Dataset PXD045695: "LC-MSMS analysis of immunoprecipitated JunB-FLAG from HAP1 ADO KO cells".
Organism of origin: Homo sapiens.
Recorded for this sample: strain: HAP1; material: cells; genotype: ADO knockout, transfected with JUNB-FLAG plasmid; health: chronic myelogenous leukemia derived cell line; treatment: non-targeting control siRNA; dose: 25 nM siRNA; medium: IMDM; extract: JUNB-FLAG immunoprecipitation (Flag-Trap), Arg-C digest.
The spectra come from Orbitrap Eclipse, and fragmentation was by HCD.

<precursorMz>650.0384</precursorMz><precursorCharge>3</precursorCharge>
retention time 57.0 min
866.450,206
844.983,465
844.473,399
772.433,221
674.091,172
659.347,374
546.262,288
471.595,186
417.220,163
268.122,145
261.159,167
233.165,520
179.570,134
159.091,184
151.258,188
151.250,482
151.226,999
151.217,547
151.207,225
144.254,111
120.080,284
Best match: FIFEKKLAQALLEQGGR (0.90)
Elemental formula: C90H146N24O24 | Monoisotopic mass: 1947.0942 Da | Explained intensity: 37% | From protein: Ankyrin repeat and LEM domain-containing protein 2 (ANKLE2, Q86XL3) | Residues: 100-116 | Species: Homo sapiens | Neutral mass: 1947.093 Da | Order not shown by the fragments: F1-I2, F3-A10, Q14-R17
Peak assignments:
* 120.080 = F immonium
* 233.165 = a2
* 261.159 = b2
* 417.220 = y4
* 546.262 = y5
* 659.347 = y6
* 772.433 = y7
* 844.473 = y15²⁺